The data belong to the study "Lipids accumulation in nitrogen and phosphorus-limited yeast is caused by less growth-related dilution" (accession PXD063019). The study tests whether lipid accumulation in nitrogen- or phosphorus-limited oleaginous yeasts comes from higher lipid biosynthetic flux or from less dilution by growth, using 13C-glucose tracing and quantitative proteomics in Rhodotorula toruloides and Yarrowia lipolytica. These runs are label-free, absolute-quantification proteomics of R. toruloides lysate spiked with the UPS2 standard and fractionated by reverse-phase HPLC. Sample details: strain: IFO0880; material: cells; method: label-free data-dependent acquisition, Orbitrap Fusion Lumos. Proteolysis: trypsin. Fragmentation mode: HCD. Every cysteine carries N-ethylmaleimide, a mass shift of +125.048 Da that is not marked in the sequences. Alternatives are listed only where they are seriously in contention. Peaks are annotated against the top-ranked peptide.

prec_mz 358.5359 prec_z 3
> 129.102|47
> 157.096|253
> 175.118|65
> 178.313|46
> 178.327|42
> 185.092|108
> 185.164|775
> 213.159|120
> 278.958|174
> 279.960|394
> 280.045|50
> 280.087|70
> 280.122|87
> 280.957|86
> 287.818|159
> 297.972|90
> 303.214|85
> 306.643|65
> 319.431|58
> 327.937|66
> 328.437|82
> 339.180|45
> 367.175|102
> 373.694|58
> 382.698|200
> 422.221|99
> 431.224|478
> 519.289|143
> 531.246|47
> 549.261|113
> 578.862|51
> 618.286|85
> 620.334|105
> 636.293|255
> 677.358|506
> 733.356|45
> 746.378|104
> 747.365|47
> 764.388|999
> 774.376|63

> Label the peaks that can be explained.
303.214,y2 +RK
519.289,y4 +SE
620.334,y5 +T
677.358,y6 +G
339.180,y6^2+
764.388,y7 +S
382.698,y7^2+
431.224,y8^2+ +P
287.818,y8^3+
213.159,b2 +LV
129.102,y1-H2O
746.378,y7-H2O
747.365,y7-NH3
373.694,y7-H2O^2+
422.221,y8-H2O^2+
185.164,a2
157.096,internal-PS-CO
185.092,internal-PS

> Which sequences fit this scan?
LVPSGTSERK
Estimated probability: 99%
Next best: n/a